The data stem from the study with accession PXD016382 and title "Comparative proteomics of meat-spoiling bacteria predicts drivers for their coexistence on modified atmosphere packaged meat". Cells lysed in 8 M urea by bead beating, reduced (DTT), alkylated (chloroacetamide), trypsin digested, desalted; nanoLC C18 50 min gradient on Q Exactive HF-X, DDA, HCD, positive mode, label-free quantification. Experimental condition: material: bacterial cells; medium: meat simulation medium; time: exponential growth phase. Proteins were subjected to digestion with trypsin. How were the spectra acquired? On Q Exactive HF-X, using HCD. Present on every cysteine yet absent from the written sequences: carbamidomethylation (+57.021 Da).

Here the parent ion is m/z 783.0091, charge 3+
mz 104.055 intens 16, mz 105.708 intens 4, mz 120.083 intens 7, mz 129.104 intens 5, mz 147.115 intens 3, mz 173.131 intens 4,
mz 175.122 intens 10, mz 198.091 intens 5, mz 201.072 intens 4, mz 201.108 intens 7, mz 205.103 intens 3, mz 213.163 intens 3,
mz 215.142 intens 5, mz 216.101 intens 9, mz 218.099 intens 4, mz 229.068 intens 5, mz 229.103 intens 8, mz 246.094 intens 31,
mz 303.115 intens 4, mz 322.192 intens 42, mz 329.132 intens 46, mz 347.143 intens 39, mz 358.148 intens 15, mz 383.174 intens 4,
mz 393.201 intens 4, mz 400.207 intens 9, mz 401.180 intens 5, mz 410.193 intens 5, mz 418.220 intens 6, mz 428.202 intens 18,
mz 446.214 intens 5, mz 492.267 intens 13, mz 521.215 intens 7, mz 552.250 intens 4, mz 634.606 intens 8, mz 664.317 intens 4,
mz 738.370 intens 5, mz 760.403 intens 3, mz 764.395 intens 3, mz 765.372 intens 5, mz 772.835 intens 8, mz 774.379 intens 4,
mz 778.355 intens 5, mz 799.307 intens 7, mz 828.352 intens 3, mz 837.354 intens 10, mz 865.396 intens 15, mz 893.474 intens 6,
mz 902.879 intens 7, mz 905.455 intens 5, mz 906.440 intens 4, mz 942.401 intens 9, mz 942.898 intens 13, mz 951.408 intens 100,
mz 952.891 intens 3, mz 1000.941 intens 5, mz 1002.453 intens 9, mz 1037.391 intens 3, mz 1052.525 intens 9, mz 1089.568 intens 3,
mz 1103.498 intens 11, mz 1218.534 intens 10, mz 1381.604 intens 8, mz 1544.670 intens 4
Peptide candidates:
- MNTVPMEYYDTHSNGDVMSR (0.99)
Modified residues: none
Monoisotopic mass: 2345.9715 Da
Precursor mass error: +14.5 ppm
Share of listed intensity explained: 73%
Bonds covered: 16 of 19
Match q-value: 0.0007
Measured neutral mass: 2346.005 Da
Fragment annotation:
mz,ion
104.06,imm. M
175.12,y1
198.09,int NT-H2O
201.11,int PM-CO
216.10,int NT
218.10,a2
229.07,b2-NH3
229.10,int PM
246.09,b2
329.13,b3-H2O
347.14,b3
358.15,int PME
393.20,y3
418.22,a4
428.20,b4-H2O
446.21,b4
492.27,y4
521.22,int PMEY
664.32,y6
772.84,y13(2+)
778.36,y7
799.31,int PMEYYD
828.35,y14-H2O(2+)
837.35,y14(2+)
865.40,y8
902.88,y15(2+)
942.40,y16-H2O(2+)
942.90,y16-NH3(2+)
951.41,y16(2+)
1000.94,y17(2+)
1002.45,y9
1103.50,y10
1218.53,y11
1381.60,y12
1544.67,y13